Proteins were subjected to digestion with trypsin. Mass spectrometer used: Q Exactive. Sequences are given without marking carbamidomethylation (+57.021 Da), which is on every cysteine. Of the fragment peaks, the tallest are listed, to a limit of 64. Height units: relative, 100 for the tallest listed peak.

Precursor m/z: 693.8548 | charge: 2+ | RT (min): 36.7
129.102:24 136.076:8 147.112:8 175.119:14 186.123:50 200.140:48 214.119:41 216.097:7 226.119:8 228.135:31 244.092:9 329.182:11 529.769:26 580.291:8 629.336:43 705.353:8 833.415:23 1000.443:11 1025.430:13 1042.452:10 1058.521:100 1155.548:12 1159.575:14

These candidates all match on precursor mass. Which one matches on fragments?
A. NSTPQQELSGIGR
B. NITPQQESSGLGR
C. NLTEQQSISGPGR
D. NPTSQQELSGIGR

The answer is B, NITPQQESSGLGR. b and y ions that find a matching peak: 2 for A, 10 for B, 8 for C and 2 for D.

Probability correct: 0.99
Marked peaks:
175.119: y1 +R
705.353: y7
833.415: y8 +Q
1058.521: y10 +PQ
529.769: y10²⁺
1159.575: y11 +T
580.291: y11²⁺
228.135: b2 +NI
329.182: b3 +T
1155.548: b11
200.140: a2
226.119: internal-PQ